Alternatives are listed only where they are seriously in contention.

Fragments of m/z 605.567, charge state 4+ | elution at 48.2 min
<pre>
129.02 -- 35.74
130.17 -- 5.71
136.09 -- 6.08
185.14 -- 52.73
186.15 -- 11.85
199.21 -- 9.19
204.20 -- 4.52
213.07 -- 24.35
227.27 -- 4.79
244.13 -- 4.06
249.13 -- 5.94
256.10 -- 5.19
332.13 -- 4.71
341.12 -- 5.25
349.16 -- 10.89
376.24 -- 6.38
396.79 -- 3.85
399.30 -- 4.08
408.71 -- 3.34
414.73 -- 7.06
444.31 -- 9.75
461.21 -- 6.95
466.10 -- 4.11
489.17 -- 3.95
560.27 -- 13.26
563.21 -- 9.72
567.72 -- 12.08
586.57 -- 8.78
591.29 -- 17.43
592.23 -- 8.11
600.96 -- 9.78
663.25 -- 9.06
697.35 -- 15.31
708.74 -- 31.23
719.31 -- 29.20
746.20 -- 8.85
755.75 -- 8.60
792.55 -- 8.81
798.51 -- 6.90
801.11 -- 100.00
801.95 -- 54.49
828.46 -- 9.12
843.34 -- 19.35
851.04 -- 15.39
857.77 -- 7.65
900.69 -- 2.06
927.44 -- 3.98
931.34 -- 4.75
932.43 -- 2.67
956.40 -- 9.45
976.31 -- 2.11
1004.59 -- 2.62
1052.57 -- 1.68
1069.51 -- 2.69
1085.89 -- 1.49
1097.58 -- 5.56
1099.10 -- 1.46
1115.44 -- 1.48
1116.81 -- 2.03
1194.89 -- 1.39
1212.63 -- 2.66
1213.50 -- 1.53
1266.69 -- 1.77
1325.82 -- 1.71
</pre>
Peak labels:
- y2 +GK, 204.20
- y3 +K, 332.13
- y4 +E, 461.21
- y5 +V, 560.27
- y6 +H, 697.35
- y6++, 349.16
- y7 +M, 828.46
- y7++, 414.73
- y8 +V, 927.44
- y10 +GL, 1097.58
- y11 +D, 1212.63
- y12 +L, 1325.82
- y12++, 663.25
- y15++ +PDY, 851.04
- y15+++, 567.72
- b5, 591.29
- b6 +K, 719.31
- b7++ +P, 408.71
- b8 +D, 931.34
- b7-H2O, 798.51
- a2, 244.13
- a5, 563.21
- a1 or y1-H2O, 129.02
- b4 or y4-NH3, 444.31
- parent-H2O++++, 600.96
- Imm-Y, 136.09
- b5 iso1, 592.23
- b8 iso1, 932.43
- y11 iso1, 1213.50
Call: RDATFKPDYLDGLVMHVEKGK
Certainty: 99%
Mods: none | Chemical formula: C108H171N29O32S | Calculated mass: 2418.2366 Da | Bond coverage: 14 of 20 | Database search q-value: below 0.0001 | Precursor neutral mass: 2418.239 Da

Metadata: Cleavage enzyme: trypsin. Instrument: Orbitrap Fusion, HCD. Expect fragment mass errors of up to 0.5 m/z.